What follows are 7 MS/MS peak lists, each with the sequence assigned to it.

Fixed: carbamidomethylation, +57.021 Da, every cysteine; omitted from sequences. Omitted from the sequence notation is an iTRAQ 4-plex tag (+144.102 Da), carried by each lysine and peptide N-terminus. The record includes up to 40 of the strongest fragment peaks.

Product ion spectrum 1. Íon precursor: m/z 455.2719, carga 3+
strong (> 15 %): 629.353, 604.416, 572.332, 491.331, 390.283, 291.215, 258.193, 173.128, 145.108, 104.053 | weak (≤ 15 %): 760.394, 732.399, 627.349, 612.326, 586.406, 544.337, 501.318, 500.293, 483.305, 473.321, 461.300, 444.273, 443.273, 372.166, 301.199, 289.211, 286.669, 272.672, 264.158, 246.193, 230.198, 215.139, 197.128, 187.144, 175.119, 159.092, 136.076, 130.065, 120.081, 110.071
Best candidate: IWQGMLTVK [very strong]
Formula: C58[13C]6H106N14[15N]2O14S
Annotated peaks:
M immonium 104.053
whole tag 145.108
W immonium 159.092
LT-28 internal 187.144
LT-18 internal 197.128
LT internal 215.139
a1 230.198
b1 258.193
y1 291.215
WQG internal 372.166
y2 390.283
b2 444.273
y3-18 473.321
y3 491.331
a3 544.337
b3 572.332
y4-18 586.406
y4 604.416
b4-17 612.326
b4 629.353
a5 732.399
b5 760.394

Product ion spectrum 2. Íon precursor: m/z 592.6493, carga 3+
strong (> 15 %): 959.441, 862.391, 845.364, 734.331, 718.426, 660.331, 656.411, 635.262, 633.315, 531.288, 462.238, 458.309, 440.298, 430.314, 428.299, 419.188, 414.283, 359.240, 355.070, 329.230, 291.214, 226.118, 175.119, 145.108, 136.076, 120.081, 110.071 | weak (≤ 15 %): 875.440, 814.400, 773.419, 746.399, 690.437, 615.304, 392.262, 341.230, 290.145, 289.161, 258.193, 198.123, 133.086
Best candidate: LTVPYVPQVTDEDR [very strong]
Formula: C76[13C]3H126N19[15N]O26
Annotated peaks:
Y immonium 136.076
whole tag 145.108
y1 175.119
PQ-28 internal 198.123
PQ internal 226.118
b1 258.193
y2 290.145
b2-18 341.230
b2 359.240
y3 419.188
a3 430.314
b3-18 440.298
b3 458.309
y5 635.262
b5 718.426
y6 734.331
y7-17 845.364
y7 862.391
y8 959.441

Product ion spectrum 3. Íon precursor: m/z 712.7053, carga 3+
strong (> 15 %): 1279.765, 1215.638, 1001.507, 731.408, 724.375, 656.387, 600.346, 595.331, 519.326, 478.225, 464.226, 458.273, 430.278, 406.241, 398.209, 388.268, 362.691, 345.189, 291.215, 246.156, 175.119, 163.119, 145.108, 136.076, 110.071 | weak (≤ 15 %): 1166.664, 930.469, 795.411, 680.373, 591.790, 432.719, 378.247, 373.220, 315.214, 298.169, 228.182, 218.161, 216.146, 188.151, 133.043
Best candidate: AELHEACVQANLHLDK [very strong]
Formula: C86[13C]6H150N26[15N]2O28S
Annotated peaks:
H immonium 110.071
C(cam) immonium 133.043
whole tag 145.108
a1 188.151
b1 216.146
y1 291.215
b4^2 298.169
b2 345.189
b5^2 362.691
b6^2 398.209
y2 406.241
a3 430.278
b3 458.273
b7^2 478.225
y3 519.326
b9^2 591.790
b4 595.331
y4 656.387
b5 724.375
b6 795.411

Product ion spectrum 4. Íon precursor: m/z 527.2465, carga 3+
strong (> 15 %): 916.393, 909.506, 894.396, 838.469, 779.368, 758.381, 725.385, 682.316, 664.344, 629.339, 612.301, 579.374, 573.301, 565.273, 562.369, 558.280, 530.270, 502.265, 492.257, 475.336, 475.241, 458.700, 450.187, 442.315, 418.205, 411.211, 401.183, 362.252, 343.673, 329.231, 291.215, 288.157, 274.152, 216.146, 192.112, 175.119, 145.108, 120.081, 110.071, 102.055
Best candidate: EHFQDDVFNER [very strong]
Formula: C66[13C]3H98N19[15N]O23
Annotated peaks:
E immonium 102.055
H immonium 110.071
F immonium 120.081
whole tag 145.108
y1 175.119
b1 274.152
b4^2 343.673
b5^2 401.183
b2 411.211
y3 418.205
b6-17^2 450.187
b6^2 458.700
b3 558.280
y4 565.273
y5 664.344
y6 779.368
y7 894.396
b6 916.393

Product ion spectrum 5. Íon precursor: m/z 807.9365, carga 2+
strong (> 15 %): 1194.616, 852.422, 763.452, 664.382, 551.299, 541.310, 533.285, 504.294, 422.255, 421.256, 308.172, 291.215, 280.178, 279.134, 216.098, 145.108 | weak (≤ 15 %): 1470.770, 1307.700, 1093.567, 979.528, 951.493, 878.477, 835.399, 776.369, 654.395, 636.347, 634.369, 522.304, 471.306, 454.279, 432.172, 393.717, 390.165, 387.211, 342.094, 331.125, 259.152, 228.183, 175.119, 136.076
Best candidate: YITNTDVLEMK [very strong]
Formula: C66[13C]6H119N15[15N]2O22S
Annotated peaks:
Y immonium 136.076
whole tag 145.108
TN internal 216.098
a1 280.178
y1 291.215
b1 308.172
NTD internal 331.125
b2 421.256
y2 422.255
TNTD internal 432.172
b3-18 504.294
b3 522.304
y3-18 533.285
y3 551.299
b4 636.347
y4 664.382
y5 763.452
b6-17 835.399
b6 852.422
y6 878.477
b7 951.493
y7 979.528
y8 1093.567
y9 1194.616
y10 1307.700

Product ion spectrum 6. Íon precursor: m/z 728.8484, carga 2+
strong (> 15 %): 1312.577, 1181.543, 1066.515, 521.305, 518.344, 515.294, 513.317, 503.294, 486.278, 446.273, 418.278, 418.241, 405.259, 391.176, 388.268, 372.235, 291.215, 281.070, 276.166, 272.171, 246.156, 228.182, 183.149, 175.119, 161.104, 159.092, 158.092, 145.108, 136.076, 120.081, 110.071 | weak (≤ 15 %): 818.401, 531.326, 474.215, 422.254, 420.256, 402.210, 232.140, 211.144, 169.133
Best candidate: MDTFAEDLTNR [very strong]
Formula: C58[13C]3H97N16[15N]O22S
Annotated peaks:
F immonium 120.081
whole tag 145.108
y1-17 158.092
y1 175.119
b2 391.176
b3-18 474.215
y4 503.294
y7 818.401
y9 1066.515
y10 1181.543

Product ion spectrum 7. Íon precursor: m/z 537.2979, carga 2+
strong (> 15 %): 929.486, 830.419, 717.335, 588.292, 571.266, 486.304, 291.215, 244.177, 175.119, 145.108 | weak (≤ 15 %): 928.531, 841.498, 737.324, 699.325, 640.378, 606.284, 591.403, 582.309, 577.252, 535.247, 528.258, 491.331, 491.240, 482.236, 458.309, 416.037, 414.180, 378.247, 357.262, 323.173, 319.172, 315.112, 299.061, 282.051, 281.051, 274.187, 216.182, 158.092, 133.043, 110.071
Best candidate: VIEPGCVR [very strong]
Formula: C43[13C]3H80N13[15N]O13S
Annotated peaks:
C(cam) immonium 133.043
whole tag 145.108
y1-17 158.092
y1 175.119
a1 216.182
b1 244.177
y2 274.187
PGC internal 315.112
b2 357.262
PGCV internal 414.180
a3 458.309
b3 486.304
y4 491.240
y5-17 571.266
y5 588.292
b5 640.378
y6-18 699.325
y6 717.335
y7 830.419

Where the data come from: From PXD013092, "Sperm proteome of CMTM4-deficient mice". Taxonomy: Mus musculus. Recorded for this sample: material: sperm; itraq mix: Cmtm4 knockout and wild type. The sample was digested using trypsin. Acquisition was done on Q Exactive.